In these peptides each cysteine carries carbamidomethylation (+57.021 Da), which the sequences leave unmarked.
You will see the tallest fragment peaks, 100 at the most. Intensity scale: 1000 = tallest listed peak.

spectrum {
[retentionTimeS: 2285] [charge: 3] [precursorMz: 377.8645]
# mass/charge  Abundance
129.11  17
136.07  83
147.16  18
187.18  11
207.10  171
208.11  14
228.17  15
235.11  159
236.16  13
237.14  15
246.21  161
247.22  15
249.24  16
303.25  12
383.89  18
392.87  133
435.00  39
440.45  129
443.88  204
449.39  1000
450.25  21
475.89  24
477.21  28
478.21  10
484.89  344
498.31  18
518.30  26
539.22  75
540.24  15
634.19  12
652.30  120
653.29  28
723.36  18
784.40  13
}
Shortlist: {"YAIGTQHDVK": "confident, 99%"}
Molecular formula: C50H78N14O16 | Calculated mass: 1130.5720 Da | Share of listed intensity explained: 82% | Backbone bonds with an ion: 4 of 9 | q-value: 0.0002 | Residues the ladder does not order: G4-D8, V9-K10
Annotated peaks: 136.07 = immonium Y, 207.10 = a2+, 235.11 = b2+, 246.21 = y2+, 392.87 = y7++, 435.00 = b8-H2O++, 440.45 = y8-H2O++, 443.88 = b8++, 449.39 = y8++, 475.89 = y9-H2O++, 484.89 = y9++

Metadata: Recorded for this sample: organism: Bdellovibrio bacteriovorus; material: cells; extract: sucrose gradient top fraction (soluble cytosolic proteins); method: LTQ Orbitrap Velos, CID, 120 min stepped gradient. Peptides were generated by digestion with trypsin. Ions fragmented via CID. Fragment tolerance: 0.5 m/z.